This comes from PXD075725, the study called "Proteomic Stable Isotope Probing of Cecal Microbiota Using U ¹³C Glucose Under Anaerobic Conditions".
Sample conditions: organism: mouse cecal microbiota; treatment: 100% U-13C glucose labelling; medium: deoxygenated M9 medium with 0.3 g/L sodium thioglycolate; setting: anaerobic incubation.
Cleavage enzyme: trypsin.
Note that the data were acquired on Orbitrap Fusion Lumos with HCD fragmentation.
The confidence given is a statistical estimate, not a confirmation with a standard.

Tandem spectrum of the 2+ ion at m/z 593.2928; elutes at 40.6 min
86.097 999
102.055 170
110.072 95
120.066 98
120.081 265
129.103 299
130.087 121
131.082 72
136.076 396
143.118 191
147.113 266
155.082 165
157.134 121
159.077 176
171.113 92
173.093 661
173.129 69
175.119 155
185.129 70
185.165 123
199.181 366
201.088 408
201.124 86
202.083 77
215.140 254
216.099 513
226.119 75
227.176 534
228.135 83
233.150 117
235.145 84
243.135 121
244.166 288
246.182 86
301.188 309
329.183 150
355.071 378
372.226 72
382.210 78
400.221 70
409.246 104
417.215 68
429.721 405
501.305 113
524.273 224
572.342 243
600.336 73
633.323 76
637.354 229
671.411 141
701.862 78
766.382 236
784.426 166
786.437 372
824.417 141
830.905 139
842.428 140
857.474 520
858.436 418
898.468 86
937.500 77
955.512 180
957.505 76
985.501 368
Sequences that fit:
* AESNFIDYVK, probability 99%
PTMs: none | Formula: C54H80N12O18 | Error: -0.3 ppm | Share of listed intensity explained: 36% | Precursor neutral mass: 1184.571 Da | Order not shown by the fragments: A1-E2
Assigned peaks: 147.11 y1 | 246.18 y2 | 409.25 y3 | 524.27 y4 | 637.35 y5 | 784.43 y6 | 898.47 y7 | 985.50 y8 | 201.09 b2 | 129.10 y1-18 | 130.09 y1-17 | 173.09 a2 | 86.10 immonium L/I | 102.06 immonium E | 120.08 immonium F | 136.08 immonium Y